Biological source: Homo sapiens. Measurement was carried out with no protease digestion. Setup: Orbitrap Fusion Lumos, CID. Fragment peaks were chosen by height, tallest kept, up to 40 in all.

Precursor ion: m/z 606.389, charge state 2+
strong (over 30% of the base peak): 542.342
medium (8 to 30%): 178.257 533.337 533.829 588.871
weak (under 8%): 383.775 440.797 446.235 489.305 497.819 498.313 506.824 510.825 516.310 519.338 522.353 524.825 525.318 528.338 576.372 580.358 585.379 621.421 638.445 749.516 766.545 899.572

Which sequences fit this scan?
RRIIVKNNAK
Estimated probability: 99%

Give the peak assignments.
b(6)^2 383.775; b(7)^2 440.797; y(4) 446.235; b(8)-NH3^2 489.305; b(8)^2 497.819; b(4)-NH3 522.353; b(9)-NH3^2 524.825; y(9)^2 528.338; b(9)^2 533.337; b(5)-NH3 621.421; b(5) 638.445; b(6)-NH3 749.516; b(6) 766.545; y(8) 899.572

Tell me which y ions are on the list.
y4, y8 and y9.